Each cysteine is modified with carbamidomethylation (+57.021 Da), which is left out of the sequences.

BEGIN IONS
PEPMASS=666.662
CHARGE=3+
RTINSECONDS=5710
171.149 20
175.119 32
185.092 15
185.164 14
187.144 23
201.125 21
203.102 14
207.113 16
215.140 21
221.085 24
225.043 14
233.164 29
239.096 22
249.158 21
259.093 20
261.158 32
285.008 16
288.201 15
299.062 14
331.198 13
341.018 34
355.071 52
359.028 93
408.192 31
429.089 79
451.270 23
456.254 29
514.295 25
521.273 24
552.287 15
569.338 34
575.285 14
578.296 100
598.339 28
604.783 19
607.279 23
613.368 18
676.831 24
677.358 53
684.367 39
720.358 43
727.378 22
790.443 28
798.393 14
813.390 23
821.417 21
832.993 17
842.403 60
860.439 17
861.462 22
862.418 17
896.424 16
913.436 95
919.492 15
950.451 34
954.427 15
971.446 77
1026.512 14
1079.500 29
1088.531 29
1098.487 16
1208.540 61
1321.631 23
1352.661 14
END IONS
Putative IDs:
- FRSDTITEEELVGLM(ox)NK (99%)
Modified residues: oxidation on M15 | Formula: C85H140N22O31S | Theoretical neutral mass: 1996.9776 Da | Share of listed intensity explained: 31% | Bonds covered: 11 of 16 | Order not shown by the fragments: F1-T5, N16-K17
Matched peaks: 578.296 y5, 1208.540 b10, 677.358 y6, 720.358 b6, 950.451 b8, 261.158 y2, 408.192 y3, 1079.500 b9, 790.443 y7, 514.295 y5-CH4SO, 521.273 y4, 1321.631 b11, 607.279 b5, 821.417 b7, 604.783 b10(2+), 613.368 y6-CH4SO, 919.492 y8
Further peaks fit a co-eluting peptide: RGEIIDNDLEDEFYLR, 3+, precursor 666.32. Ions: 175.119 y1, 288.201 y2, 456.254 b4, 569.338 b5, 684.367 b6, 727.378 y5, 842.403 y6, 913.436 b8, 971.446 y7

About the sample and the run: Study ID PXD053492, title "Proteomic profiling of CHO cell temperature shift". Species sampled: Cricetulus griseus. The sample: strain: CHO-K1 (monoclonal antibody producing); material: cells; medium: SFM-II; treatment: 37 °C (no shift). Digestion of the proteins employed trypsin. Instrument: Orbitrap Eclipse (fragmentation by HCD).